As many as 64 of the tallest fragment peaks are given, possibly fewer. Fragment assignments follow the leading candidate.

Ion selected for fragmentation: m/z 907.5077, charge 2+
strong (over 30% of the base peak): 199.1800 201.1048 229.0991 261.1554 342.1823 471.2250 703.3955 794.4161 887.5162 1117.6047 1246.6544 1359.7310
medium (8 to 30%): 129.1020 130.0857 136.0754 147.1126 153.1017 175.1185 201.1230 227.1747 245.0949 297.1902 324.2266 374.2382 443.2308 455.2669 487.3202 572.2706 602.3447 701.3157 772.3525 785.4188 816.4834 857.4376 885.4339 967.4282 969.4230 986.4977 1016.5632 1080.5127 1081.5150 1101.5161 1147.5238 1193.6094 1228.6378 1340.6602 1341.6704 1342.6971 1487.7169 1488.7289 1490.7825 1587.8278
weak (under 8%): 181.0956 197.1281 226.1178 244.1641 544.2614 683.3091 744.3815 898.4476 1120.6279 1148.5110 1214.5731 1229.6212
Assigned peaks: 147.1126 y1, 261.1554 y2, 374.2382 y3, 487.3202 y4, 602.3447 y5, 703.3955 y6, 816.4834 y7, 887.5162 y8, 1016.5632 y9, 1117.6047 y10, 1246.6544 y11, 1359.7310 y12, 1490.7825 y13, 1587.8278 y14, 794.4161 y14++, 227.1747 b2, 324.2266 b3, 455.2669 b4, 129.1020 y1-H2O, 130.0857 y1-NH3, 1228.6378 y11-H2O, 1229.6212 y11-NH3, 1342.6971 y12-NH3, 785.4188 y14-H2O++, 199.1800 a2, 201.1048 PM-CO internal, 229.0991 PM internal, 342.1823 LPM internal, 471.2250 PMIE internal, 572.2706 PMIET internal, 701.3157 PMIETE internal
Suggested sequence: LLPMIETEALTDLLNK (0.90)
Modifications: none; Theoretical neutral mass: 1812.9907 Da; Share of listed intensity explained: 74%; Bonds covered: 14 of 15; Precursor neutral mass: 1813.001 Da; Residues the ladder does not order: none

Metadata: This one is from Nasonia vitripennis. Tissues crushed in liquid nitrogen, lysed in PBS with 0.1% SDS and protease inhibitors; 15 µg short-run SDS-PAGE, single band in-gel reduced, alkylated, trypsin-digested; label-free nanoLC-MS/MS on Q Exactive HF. The peptides come from proteins digested with trypsin. Which instrument? Q Exactive HF.